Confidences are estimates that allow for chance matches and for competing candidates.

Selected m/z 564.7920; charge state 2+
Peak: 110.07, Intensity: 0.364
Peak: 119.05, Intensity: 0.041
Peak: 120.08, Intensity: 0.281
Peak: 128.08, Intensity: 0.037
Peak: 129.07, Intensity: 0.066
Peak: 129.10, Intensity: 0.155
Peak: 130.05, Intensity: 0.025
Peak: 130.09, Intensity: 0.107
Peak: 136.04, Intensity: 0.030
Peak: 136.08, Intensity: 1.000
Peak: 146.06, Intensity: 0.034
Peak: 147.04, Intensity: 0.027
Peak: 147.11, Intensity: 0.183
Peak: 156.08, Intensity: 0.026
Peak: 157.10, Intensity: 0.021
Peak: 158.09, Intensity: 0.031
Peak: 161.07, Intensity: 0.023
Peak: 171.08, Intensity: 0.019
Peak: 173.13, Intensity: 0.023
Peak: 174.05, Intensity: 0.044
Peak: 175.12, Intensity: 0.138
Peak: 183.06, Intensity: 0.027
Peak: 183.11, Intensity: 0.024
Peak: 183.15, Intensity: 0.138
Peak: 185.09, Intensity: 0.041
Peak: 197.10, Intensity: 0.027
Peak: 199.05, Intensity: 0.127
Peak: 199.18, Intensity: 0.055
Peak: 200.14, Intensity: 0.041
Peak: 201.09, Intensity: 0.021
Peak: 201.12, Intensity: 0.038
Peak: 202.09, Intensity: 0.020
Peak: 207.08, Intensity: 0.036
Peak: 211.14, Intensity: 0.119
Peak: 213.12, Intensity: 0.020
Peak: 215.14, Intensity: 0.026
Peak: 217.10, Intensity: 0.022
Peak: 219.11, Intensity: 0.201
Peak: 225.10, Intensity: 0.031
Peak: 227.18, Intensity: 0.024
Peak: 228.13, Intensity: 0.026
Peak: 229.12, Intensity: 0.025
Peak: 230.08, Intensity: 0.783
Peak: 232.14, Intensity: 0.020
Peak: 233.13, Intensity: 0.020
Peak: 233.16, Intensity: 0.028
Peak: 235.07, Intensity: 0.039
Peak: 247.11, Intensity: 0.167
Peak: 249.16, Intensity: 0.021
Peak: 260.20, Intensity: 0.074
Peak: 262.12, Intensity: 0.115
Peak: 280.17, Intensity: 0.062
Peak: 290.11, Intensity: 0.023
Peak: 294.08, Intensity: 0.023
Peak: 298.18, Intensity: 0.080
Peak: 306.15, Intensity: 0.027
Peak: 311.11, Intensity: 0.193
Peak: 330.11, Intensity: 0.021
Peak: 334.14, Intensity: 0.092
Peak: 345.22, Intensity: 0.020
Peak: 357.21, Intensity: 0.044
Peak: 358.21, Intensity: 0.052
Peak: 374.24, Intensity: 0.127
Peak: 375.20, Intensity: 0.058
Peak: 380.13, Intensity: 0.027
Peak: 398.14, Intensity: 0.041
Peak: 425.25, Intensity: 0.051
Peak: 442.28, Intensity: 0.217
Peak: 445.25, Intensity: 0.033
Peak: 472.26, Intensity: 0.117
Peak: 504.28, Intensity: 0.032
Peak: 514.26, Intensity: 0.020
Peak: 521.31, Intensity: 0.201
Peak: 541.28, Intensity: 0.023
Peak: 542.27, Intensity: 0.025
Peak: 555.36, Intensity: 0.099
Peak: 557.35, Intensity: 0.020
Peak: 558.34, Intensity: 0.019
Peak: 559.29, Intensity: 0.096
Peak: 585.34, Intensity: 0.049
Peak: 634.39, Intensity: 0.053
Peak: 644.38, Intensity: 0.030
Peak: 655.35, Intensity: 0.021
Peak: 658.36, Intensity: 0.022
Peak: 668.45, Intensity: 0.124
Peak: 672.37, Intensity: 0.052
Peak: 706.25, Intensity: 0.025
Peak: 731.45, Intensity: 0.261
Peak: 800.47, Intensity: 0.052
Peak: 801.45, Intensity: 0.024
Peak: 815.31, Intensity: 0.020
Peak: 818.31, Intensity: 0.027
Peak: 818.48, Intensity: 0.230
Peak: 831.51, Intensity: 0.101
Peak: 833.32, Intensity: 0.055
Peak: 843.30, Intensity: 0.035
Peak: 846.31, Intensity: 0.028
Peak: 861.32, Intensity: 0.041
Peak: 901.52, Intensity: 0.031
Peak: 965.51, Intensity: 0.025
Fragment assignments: 147.11 is y1 +K | 260.20 is y2 +I | 374.24 is y3 +N | 521.31 is y4 +F | 634.39 is y5 +I | 731.45 is y6 +P | 818.48 is y7 +S | 965.51 is y8 +M[Oxidation] | 311.11 is b2 +YM[Oxidation] | 398.14 is b3 +S | 129.10 is y1-18 | 130.09 is y1-17 | 357.21 is y3-17 | 504.28 is y4-17 | 800.47 is y7-18 | 801.45 is y7-17 | 901.52 is y8-64 | 247.11 is b2-64 | 334.14 is b3-64 | 380.13 is b3-18 | 280.17 is SPI-18 internal | 298.18 is SPI internal | 358.21 is PIF internal | 375.20 is IFN internal | 472.26 is PIFN internal | 585.34 is PIFNI internal | 120.08 is F immonium | 136.08 is Y immonium
Top candidate: YM[Oxidation]SPIFNIK
Match confidence: 99%
Could also be: -
Modifications: oxidation on M2
Formula: C53H81N11O14S
Calculated monoisotopic mass: 1127.5685 Da
Precursor mass error: +0.8 ppm
Matched intensity: 47%
Neutral mass: 1127.569 Da
Order not fixed by the main ion series: none

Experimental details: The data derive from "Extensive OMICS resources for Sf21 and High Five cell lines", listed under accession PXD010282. Organisms in this study: Spodoptera frugiperda and Trichoplusia ni. Conditions of this sample: strain: Sf21; material: cells; extract: tryptic peptides, high pH reversed-phase prefractionated; method: MaxQuant Andromeda peak list, HCD FTMS. Cleaved with trypsin. Fragment peaks have been charge-reduced to 1+ wherever their charge could be determined.